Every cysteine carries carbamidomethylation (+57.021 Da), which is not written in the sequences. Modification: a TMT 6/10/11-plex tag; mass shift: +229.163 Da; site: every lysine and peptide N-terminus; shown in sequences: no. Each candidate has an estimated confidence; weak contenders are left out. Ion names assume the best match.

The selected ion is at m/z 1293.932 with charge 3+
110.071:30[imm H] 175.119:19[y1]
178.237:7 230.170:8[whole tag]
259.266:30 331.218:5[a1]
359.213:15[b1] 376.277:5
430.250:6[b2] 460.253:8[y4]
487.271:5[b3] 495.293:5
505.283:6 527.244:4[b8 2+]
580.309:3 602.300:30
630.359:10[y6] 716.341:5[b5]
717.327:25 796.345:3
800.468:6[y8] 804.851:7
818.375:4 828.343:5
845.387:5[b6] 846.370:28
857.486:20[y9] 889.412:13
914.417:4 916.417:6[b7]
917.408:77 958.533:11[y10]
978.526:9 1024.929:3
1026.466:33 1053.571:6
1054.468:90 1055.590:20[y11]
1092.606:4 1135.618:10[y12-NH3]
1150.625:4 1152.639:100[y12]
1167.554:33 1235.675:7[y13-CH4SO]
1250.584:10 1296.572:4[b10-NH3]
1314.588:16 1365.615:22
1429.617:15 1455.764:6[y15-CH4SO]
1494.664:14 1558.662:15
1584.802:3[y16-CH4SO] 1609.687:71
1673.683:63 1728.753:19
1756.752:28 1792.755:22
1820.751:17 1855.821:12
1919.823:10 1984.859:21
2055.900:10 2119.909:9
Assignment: EAGNDEAHLM[Oxidation]DEDFVEALEYGM[Oxidation]PPTGGLGIGIDR
Estimated probability: 90%
PTMs: oxidation on M10 and oxidation on M22
Elemental formula: C163[13C]4H256N41[15N]O60S2
Calculated mass: 3878.7818 Da
Bonds covered: 15 of 33
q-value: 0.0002
Protein match: Lysine--tRNA ligase (lysS, P37477)
Protein positions: 443-476
Measured neutral mass: 3878.774 Da
Residues the ladder does not order: N4-D5, L9-M22, G27-L28, G29-I30, G31-D33

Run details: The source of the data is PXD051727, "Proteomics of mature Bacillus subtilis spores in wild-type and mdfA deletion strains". The sample was prepared from Bacillus subtilis PY79. Conditions of this sample: strain: PY79; material: mature spores; extract: high pH reversed-phase peptide fraction; fraction: 1. The proteins were cleaved with trypsin. Acquisition instrument: Orbitrap Fusion.